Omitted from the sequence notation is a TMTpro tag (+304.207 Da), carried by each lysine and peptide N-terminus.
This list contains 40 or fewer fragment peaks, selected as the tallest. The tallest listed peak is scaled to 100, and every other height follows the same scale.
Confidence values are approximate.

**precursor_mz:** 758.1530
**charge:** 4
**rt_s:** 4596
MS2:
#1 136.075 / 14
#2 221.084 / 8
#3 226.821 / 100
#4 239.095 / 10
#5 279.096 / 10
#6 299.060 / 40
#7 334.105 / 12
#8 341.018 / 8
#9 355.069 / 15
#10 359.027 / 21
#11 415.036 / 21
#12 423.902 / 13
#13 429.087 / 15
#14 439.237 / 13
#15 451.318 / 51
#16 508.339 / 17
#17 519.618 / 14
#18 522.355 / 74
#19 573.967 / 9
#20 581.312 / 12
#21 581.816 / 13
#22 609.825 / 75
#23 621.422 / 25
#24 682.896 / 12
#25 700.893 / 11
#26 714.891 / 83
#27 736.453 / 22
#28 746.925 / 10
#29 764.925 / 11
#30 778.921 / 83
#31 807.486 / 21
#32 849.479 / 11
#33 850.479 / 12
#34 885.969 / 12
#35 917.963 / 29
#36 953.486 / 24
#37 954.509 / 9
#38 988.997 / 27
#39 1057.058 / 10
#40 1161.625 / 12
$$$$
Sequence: RPDLM(+15.99)IDGPLQYDAAVM(+15.99)ADVAK (near certain)
Chemical formula: C120[13C]14H219N29[15N]4O41S2 | Matched intensity: 60% | Precursor neutral mass: 3028.583 Da
Fragment ions: 136.075: imm Y | 279.096: YD internal | 334.105: M(+15.99)AD internal | 451.318: y1 | 522.355: y2 | 581.312: b7^2+ | 581.816: b7^2+ isotope | 609.825: b8^2+ | 621.422: y3 | 714.891: b10^2+ | 736.453: y4 | 778.921: b11^2+ | 807.486: y5 | 917.963: b13^2+ | 953.486: b14^2+ | 954.509: y6 | 988.997: b15^2+ | 1161.625: b7

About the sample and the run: The enzyme used for digestion was trypsin. Measurements were performed with Orbitrap Fusion Lumos as the instrument.